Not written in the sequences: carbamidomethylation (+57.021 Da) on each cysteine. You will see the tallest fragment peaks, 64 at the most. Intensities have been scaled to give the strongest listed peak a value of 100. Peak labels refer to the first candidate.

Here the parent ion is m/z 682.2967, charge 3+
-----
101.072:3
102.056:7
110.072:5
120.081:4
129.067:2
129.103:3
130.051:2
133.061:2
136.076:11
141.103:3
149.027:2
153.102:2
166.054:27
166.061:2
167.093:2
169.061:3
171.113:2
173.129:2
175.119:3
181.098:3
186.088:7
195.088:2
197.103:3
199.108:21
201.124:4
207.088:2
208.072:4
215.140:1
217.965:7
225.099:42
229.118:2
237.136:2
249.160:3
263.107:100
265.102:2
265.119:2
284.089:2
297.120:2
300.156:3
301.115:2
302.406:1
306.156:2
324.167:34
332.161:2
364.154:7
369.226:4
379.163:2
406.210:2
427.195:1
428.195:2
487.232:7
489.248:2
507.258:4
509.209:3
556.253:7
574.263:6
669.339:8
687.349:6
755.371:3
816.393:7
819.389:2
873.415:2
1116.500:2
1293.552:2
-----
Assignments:
  101.072 immonium Q
  102.056 immonium E
  110.072 immonium H
  136.076 immonium Y
  166.054 y1
  173.129 int SL-CO
  186.088 int GQ
  197.103 a2
  199.108 y2-CH4SO
  201.124 int SL
  207.088 b2-H2O
  225.099 b2
  237.136 int HV
  263.107 y2
  265.119 int YT
  300.156 y3-CH4SO
  301.115 int GQD
  306.156 b3-H2O
  324.167 b3
  364.154 y3
  406.210 int K[GG]Y
  487.232 b4
  489.248 int K[GG]YT-H2O
  507.258 int K[GG]YT
  509.209 y4-H2O
  556.253 b5-H2O
  574.263 b5
  669.339 b6-H2O
  687.349 b6
  816.393 b7
  873.415 b8
  1116.500 b10
Best hit: SHVYSLEGQDCK[GG]YTPM[Oxidation]
P(correct): 99%
Could also be: none
Chemical formula: C86H129N23O31S2 | Theoretical neutral mass: 2043.8666 Da | Mass error: +0.8 ppm | Intensity explained: 82% | Backbone bonds with an ion: 11 of 15 | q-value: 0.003 | Organism: Homo sapiens | Neutral mass: 2043.868 Da | Peptide ends: one end was not made by the enzyme

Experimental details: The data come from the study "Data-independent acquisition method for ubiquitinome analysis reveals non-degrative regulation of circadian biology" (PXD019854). The sample material stems from Homo sapiens. Lysis in SDC buffer, reduction/alkylation, trypsin/LysC digestion; basic reversed-phase fractionation into 96 fractions concatenated into pools; K-ε-GG antibody diGly enrichment; nanoLC (50 cm C18) on Q Exactive HF-X, DDA Top12 HCD for library. Experimental condition: strain: U2OS; material: cells; treatment: MG132 (proteasome inhibitor); dose: 10 µM; time: 4 h; medium: DMEM with 10% fetal bovine serum; extract: diGly (K-ε-GG) antibody enrichment; fraction: pool P2. Proteins were digested with trypsin. MS/MS fragmentation: HCD.